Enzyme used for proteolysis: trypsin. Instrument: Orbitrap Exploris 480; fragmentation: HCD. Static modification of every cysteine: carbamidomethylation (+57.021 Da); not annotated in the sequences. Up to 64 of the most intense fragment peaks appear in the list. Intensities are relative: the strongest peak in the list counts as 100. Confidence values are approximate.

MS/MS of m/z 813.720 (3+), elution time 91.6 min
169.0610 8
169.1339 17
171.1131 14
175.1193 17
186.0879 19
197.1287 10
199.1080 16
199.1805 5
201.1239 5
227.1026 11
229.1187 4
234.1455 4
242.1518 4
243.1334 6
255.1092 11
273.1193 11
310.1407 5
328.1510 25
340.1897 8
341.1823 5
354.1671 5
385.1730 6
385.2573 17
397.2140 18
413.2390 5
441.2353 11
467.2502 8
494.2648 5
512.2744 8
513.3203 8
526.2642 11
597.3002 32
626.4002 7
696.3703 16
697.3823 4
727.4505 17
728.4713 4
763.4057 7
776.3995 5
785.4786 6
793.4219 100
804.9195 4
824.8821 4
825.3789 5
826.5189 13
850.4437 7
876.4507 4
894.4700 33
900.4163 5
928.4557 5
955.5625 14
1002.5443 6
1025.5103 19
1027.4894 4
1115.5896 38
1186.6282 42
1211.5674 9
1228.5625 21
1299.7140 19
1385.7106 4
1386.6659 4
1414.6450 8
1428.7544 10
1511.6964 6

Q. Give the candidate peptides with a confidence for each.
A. ANSLELYHGNEWMTPVATSYR - 99%

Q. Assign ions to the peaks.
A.
mz,ion
169.0610,b2-NH3+
169.1339,internal PV-CO
171.1131,internal VA
175.1193,y1+
186.0879,b2+
197.1287,internal PV
201.1239,internal SL
243.1334,internal LE
255.1092,b3-H2O+
273.1193,b3+
397.2140,y7++
526.2642,y4+
597.3002,y5+
696.3703,y6+
776.3995,y7-NH3+
793.4219,y7+
824.8821,y14++
825.3789,y14++ isotope
894.4700,y8+
928.4557,b8+
1025.5103,y9+
1228.5625,b11+
1414.6450,b12+
1511.6964,y13+
Probably co-isolated: TPELACEVTLQPLR/2 at m/z 813.93, with b2+ 199.1080, b3+ 328.1510, y3+ 385.2573, b4+ 441.2353, b5+ 512.2744, y5+ 626.4002, y6+ 727.4505, y7+ 826.5189, b8+ 900.4163, y8+ 955.5625, y9+ 1115.5896, y10+ 1186.6282, y11+ 1299.7140, y12+ 1428.7544